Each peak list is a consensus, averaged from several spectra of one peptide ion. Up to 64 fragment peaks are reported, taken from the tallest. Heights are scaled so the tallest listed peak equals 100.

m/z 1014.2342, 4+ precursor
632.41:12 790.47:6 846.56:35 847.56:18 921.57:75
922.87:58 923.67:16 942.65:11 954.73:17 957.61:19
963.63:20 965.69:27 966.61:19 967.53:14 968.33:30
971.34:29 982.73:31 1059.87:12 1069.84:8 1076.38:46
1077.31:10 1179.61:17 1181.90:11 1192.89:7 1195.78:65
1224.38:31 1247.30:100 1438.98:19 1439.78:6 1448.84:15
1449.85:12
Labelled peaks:
  632.41 y5
  846.56 y7
  1448.84 y12
  1195.78 y20^2
  921.57 y23^3
  1438.98 y24^2
  1181.90 b20^2
  1076.38 b19-H3PO4^2
  1059.87 b18-H2O^2 or b18-NH3^2
  847.56 y7 iso1
  1449.85 y12 iso1
Candidate: SIS[Phospho]NNKQNLVDNEKNNNEINNENNNIFTLEDLKK, 45% or S[Phospho]ISNNKQNLVDNEKNNNEINNENNNIFTLEDLKK, 40%

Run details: Taxonomy: Plasmodium falciparum. The method of fragmentation was CID. Fragment m/z values are accurate only to about 0.5.